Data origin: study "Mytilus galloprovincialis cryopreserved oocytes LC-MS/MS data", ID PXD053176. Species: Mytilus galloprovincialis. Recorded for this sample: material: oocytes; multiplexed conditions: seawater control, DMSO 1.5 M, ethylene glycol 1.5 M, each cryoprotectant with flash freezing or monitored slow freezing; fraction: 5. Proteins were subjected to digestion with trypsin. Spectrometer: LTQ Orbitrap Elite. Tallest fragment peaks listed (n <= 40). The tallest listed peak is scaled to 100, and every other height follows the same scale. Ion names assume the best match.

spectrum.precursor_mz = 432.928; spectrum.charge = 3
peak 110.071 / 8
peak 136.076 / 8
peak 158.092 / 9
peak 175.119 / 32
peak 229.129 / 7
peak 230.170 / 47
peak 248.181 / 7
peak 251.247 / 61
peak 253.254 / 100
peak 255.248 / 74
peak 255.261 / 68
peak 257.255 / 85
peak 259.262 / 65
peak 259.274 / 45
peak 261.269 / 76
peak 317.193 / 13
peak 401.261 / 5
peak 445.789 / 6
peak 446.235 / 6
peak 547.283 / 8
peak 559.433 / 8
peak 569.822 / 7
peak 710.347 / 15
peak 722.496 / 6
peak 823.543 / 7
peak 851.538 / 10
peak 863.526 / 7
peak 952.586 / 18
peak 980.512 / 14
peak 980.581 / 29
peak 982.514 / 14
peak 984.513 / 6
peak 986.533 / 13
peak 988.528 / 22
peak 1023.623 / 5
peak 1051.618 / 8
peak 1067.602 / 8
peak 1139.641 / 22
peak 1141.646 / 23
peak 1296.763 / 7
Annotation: 175.119 y1+, 317.193 y3+, 446.235 y4+, 547.283 y5+, 710.347 y6+, 851.538 b3+, 980.581 b4+, 1051.618 b5+, 158.092 y1-NH3+, 229.129 y2-NH3+, 559.433 a1+, 722.496 a2+, 823.543 a3+, 952.586 a4+, 1023.623 a5+, 1296.763 parent+, 136.076 Imm-Y, 230.170 whole tag
Peptide call: [TMT6plex]-K[TMT6plex]YTEAAR
Probability: 0.99
Runners-up: nothing close
Chemical formula: C52[13C]8H99N13[15N]2O16 | Matched intensity: 25% | Bonds covered: 6 of 6 | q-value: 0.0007 | From protein: Tropomyosin (MGAL_10B038529, A0A8B6F8B1) | Location: 161-167